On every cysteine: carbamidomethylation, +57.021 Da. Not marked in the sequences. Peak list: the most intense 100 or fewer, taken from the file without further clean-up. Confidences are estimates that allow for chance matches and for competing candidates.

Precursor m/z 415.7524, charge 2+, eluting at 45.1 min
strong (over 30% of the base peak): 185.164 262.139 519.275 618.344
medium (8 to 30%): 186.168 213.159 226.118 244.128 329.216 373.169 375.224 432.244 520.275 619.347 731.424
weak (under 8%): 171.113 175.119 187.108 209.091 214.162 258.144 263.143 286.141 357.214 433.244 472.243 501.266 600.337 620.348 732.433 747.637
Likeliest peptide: VIVSGIDK - confident
Modified residues: none
Precursor mass error: -0.8 ppm
Bond coverage: 6 of 7
Neutral mass: 829.490 Da
Peak identities:
171.113	int. GI
185.164	a2+
186.168	a2+ 13C
187.108	int. VS
213.159	b2+
214.162	b2+ 13C
244.128	y2-H2O+
258.144	int. SGI
262.139	y2+
263.143	y2+ 13C
286.141	int. GID
357.214	y3-H2O+
373.169	int. SGID
375.224	y3+
432.244	y4+
433.244	y4+ 13C
501.266	y5-H2O+
519.275	y5+
520.275	y5+ 13C
600.337	y6-H2O+
618.344	y6+
619.347	y6+ 13C
620.348	y6+ 13C2
731.424	y7+
732.433	y7+ 13C

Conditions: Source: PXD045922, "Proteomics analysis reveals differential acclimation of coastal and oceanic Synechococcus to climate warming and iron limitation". The sample: organism: Synechococcus sp; material: cells; medium: Aquil synthetic seawater. Proteolytic enzyme: trypsin. Acquisition instrument: Q Exactive.